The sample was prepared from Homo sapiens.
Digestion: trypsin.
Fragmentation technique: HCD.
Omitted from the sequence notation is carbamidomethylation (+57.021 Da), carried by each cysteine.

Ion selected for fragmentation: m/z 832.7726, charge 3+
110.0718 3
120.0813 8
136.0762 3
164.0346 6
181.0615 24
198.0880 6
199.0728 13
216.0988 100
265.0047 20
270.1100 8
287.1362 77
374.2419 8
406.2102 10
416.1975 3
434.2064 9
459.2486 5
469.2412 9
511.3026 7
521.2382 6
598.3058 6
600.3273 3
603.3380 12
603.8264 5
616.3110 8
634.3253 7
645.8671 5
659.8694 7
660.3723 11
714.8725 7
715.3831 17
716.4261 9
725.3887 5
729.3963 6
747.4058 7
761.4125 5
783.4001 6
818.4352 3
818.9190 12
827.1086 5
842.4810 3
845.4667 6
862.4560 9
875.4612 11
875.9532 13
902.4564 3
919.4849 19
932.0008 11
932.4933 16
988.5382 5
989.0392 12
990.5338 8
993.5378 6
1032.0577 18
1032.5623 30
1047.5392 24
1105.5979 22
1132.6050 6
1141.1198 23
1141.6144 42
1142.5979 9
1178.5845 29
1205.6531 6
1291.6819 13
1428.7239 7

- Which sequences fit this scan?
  {"SQAFSLILAHHIMGAGFGFHNIK": "99%"}

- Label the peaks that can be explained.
  - immonium H, 110.0718
- immonium F, 120.0813
- b2-H2O, 198.0880
- b2-NH3, 199.0728
- b2, 216.0988
- b3-NH3, 270.1100
- b3, 287.1362
- y3, 374.2419
- a4, 406.2102
- b4-H2O, 416.1975
- b4, 434.2064
- LAHH internal, 459.2486
- y4, 511.3026
- b5, 521.2382
- b11²⁺, 603.3380
- b6-H2O, 616.3110
- b6, 634.3253
- b12²⁺, 659.8694
- b12²⁺ iso1, 660.3723
- y13²⁺, 714.8725
- y6, 715.3831
- b13²⁺, 725.3887
- b7-H2O, 729.3963
- b7, 747.4058
- y14²⁺, 783.4001
- y15²⁺, 818.9190
- precursor-NH3³⁺, 827.1086
- b8-H2O, 842.4810
- y7, 862.4560
- y16²⁺, 875.4612
- y8-NH3, 902.4564
- y8, 919.4849
- y17²⁺, 932.0008
- y18²⁺, 988.5382
- y9, 990.5338
- y19²⁺, 1032.0577
- y19²⁺ iso1, 1032.5623
- y10, 1047.5392
- y20²⁺, 1105.5979
- y21-NH3²⁺, 1132.6050
- y21²⁺, 1141.1198
- y21²⁺ iso1, 1141.6144
- y11, 1178.5845
- b11, 1205.6531
- y12, 1291.6819
- y13, 1428.7239

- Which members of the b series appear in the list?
  b2, b3, b4, b5, b6, b7, b11, b12 and b13.

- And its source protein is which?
  Toll-like receptor 5 (TLR5, O60602), residues 253 to 275.

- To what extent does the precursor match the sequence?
  The theoretical value, m/z 832.7705, yields a relative error of +2.5 ppm.

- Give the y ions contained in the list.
  y3, y4, y6, y7, y8, y9, y10, y11, y12, y13, y14, y15, y16, y17, y18, y19, y20 and y21.